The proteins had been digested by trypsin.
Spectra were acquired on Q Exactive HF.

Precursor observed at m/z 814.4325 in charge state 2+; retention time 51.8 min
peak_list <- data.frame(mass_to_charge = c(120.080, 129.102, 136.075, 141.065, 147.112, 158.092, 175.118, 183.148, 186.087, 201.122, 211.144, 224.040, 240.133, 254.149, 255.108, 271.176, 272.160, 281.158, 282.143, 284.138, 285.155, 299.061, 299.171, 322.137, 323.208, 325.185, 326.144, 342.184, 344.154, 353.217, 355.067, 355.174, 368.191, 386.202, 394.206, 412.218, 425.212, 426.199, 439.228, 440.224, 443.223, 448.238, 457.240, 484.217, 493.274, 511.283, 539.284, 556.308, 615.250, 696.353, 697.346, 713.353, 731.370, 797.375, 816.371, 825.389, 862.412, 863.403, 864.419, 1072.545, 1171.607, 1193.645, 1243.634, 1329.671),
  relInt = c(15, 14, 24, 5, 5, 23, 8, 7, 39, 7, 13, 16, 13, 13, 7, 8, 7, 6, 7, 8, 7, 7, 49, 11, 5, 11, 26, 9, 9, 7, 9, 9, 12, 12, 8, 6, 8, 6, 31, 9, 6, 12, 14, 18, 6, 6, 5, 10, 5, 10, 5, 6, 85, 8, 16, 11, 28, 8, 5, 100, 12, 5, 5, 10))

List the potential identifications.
{"NALSAVPIMPWAETK": 0.99}

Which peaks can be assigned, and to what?
y1-H2O 129.102, y1 147.112, a2 158.092, PI-CO internal 183.148, b2 186.087, LS internal 201.122, PI internal 211.144, ALS-H2O internal 254.149, a3 271.176, ALS internal 272.160, b3-H2O 281.158, b3-NH3 282.143, PW internal 284.138, b3 299.171, PIM internal 342.184, PWA internal 355.174, b4-H2O 368.191, b4 386.202, b5-H2O 439.228, y4 448.238, b5 457.240, PWAE internal 484.217, b6-NH3 539.284, b6 556.308, PIMPWA internal 696.353, y6-H2O 713.353, y6 731.370, y7 862.412, y9 1072.545, y10 1171.607, y12 1329.671